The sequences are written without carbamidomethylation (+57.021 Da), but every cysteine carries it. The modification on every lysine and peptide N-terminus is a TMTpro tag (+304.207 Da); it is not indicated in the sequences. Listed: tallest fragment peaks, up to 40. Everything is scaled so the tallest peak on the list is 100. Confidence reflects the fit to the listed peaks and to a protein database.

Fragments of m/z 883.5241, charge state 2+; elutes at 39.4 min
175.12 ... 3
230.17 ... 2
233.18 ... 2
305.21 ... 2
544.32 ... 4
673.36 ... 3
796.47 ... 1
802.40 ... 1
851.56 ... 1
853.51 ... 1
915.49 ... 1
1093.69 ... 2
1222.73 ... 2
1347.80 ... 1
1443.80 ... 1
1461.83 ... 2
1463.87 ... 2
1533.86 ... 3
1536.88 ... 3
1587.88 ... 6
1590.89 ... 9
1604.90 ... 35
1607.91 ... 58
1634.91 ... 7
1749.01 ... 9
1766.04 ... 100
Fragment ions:
y1	175.12
y4	544.32
y5	673.36
y6	802.40
y7	915.49
y8	1347.80
b2	851.56
b4	1093.69
b5	1222.73
b7	1463.87
b8^2+	796.47
p	1766.04
intact tag	305.21
Best hit: NKIEELQQR 90%
Modifications: only the fixed ones
Elemental formula: C64[13C]14H134N18[15N]4O23
Error: -0.4 ppm
Matched intensity: 47%
Bond coverage: 7 of 8
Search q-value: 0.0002
Protein match: GRIP1-associated protein 1 (Gripap1, Q9JHZ4)
Position in protein: 254-262
Species: Rattus norvegicus
Residues the ladder does not order: L6-Q7

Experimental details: Sample from Rattus norvegicus. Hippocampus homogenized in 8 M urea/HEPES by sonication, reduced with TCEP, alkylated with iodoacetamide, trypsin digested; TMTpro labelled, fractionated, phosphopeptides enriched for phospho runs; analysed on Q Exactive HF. Sample details: material: hippocampus; time: aged (70 weeks old at start); tmt mix: ethanol gavage and water gavage rats; fraction: 4. Peptides were produced with trypsin as the protease. The data come from Q Exactive HF.